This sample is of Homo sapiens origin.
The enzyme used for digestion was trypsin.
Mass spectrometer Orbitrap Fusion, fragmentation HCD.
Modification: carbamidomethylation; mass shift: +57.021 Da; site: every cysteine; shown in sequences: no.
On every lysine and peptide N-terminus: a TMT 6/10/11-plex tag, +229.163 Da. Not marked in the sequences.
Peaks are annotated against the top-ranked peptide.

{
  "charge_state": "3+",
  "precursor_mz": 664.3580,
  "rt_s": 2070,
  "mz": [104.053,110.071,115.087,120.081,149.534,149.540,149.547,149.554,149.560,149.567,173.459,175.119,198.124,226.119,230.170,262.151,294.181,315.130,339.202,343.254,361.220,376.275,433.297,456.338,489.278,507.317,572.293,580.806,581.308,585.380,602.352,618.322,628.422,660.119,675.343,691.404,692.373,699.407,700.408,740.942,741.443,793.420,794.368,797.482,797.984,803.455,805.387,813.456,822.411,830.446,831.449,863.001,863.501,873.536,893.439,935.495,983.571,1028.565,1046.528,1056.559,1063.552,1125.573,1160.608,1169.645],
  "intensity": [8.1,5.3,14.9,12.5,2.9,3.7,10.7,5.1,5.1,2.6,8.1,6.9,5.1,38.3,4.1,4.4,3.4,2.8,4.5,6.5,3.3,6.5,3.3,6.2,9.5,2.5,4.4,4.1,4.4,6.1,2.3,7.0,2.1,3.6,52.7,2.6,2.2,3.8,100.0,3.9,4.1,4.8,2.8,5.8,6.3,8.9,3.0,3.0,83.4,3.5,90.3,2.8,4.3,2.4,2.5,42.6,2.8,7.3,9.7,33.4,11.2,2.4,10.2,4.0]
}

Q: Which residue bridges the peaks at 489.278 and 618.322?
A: A difference of 129.044 is observed; it matches glutamate (E), residue mass 129.043.

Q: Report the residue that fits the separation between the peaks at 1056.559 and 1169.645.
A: Observed difference: 113.086. Matching residue: leucine or isoleucine (L/I). Residue mass: 113.084.

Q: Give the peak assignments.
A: {"immonium M": 104.05, "immonium F": 120.08, "y(1)+": 175.12, "PQ-CO internal": 198.12, "PQ internal": 226.12, "whole tag": 230.17, "y(2)+": 262.15, "GEQ internal": 315.13, "PQI internal": 339.20, "b(1)+": 343.25, "y(3)+": 361.22, "b(2)+": 456.34, "y(4)+": 489.28, "y(10)-NH3++": 572.29, "y(10)++": 580.81, "y(10)++ isotope": 581.31, "b(3)+": 585.38, "y(5)+": 618.32, "y(6)+": 675.34, "b(4)+": 700.41, "a(5)+": 803.46, "y(7)-NH3+": 805.39, "y(7)+": 822.41, "b(5)+": 831.45, "y(8)+": 935.50, "a(7)+": 1028.57, "y(9)-NH3+": 1046.53, "b(7)+": 1056.56, "y(9)+": 1063.55, "y(10)+": 1160.61, "b(8)+": 1169.65}

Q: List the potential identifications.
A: LLEDMPQIFGEQVSR (0.90)